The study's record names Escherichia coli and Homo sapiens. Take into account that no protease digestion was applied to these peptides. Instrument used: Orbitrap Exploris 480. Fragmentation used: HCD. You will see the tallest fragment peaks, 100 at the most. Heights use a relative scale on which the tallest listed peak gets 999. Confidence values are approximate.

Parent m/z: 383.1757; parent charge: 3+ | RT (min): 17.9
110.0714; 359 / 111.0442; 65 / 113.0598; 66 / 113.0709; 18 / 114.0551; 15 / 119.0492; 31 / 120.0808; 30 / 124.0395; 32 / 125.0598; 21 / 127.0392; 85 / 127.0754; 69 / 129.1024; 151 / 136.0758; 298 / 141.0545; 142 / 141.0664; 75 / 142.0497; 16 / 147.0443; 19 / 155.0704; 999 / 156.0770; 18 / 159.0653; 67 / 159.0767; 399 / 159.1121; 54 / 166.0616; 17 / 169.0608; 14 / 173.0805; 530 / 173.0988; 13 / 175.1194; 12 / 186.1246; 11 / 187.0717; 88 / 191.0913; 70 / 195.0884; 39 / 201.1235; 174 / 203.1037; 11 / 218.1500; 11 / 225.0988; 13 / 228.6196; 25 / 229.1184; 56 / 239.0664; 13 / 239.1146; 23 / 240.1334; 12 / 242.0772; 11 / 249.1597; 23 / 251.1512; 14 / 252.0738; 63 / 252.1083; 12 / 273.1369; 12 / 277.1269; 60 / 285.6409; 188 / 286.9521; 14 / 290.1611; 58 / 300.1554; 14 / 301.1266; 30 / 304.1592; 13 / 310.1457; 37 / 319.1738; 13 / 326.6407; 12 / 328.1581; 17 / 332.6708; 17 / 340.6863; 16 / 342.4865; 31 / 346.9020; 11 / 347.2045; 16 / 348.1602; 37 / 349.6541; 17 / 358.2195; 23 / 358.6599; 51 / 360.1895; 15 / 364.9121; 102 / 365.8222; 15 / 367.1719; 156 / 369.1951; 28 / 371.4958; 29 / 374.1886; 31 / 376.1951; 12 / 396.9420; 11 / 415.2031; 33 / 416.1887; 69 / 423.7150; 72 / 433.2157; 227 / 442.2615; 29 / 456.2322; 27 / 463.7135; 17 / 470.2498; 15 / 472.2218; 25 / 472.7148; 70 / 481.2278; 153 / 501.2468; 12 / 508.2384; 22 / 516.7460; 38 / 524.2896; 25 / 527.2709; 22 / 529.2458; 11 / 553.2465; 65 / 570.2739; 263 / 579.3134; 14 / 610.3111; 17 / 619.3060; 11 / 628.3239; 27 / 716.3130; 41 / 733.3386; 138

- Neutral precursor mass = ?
  With 1.00728 as the proton mass, (m/z − 1.00728) × 3 = 1146.505 Da.

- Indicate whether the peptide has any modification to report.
  No reportable modification.

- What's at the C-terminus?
  Asparagine, written N.

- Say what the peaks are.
  159.0767  a2
110.0714  imm. H
136.0758  imm. Y
570.2739  y5
433.2157  y4
285.6409  y5^2
201.1235  int. DL-CO
367.1719  y6^2
481.2278  y8^2
733.3386  y6
187.0717  b2
423.7150  y7^2
472.7148  y8-NH3^2
416.1887  y4-NH3
553.2465  y5-NH3
277.1269  y5-NH3^2
229.1184  int. DL
358.6599  y6-NH3^2
716.3130  y6-NH3
195.0884  int. HG
516.7460  y9^2
415.2031  y4-H2O
472.2218  y8-H2O^2
508.2384  b9^2
300.1554  int. ADL
169.0608  b2-H2O
376.1951  y3

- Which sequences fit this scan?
    DADLYHGRSN (confidence 0.99)

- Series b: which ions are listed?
  b2 and b9.

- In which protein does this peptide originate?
  Nuclear receptor coactivator 7 (NCOA7, Q8NI08, Homo sapiens), residues 906 to 915.

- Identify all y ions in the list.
  y3, y4, y5, y6, y7, y8 and y9.

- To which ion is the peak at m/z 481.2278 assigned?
  m/z 481.2278: y8^2, the last 8 residues (DLYHGRSN), charge 2+.